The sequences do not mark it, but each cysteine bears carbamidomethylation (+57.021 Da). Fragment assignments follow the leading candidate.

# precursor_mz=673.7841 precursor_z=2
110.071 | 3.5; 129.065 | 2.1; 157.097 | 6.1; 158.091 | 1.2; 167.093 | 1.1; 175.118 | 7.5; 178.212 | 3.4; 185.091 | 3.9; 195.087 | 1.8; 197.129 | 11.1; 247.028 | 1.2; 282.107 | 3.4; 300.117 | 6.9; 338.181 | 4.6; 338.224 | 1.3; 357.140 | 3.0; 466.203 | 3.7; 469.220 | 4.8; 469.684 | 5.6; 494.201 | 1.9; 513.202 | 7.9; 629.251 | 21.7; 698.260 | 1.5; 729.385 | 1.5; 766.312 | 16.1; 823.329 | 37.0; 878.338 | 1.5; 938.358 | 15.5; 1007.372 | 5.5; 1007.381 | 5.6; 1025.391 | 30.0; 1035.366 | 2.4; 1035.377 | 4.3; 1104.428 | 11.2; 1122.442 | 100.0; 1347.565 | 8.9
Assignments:
y1: 175.118
y2: 338.181
y3: 469.220
y4: 629.251
y5: 766.312
y6: 823.329
y7: 938.358
y7(2+): 469.684
y8: 1025.391
y8(2+): 513.202
y9: 1122.442
b8: 878.338
y1-NH3: 158.091
y8-H2O: 1007.381
y9-H2O: 1104.428
a2: 197.129
internal PS-CO: 157.097
internal GH-CO: 167.093
internal PS: 185.091
internal GH: 195.087
internal PSD-H2O: 282.107
internal PSD: 300.117
internal PSDG: 357.140
internal PSDGH: 494.201
Imm-H: 110.071
Best candidate: (pyro)-QIPSDGHCMYR (0.99)
Modifications: cyclisation to pyroglutamate on the N-terminus
Calculated monoisotopic mass: 1345.5543 Da
Error: -0.5 ppm
Cleavages seen: 9 of 10
Observed mass: 1345.554 Da
Stretches of unproven order: Q1-I2

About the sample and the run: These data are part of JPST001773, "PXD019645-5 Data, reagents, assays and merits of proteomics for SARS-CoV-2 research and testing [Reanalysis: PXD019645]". Digestion was done with trypsin. Instrument | Orbitrap Fusion Lumos.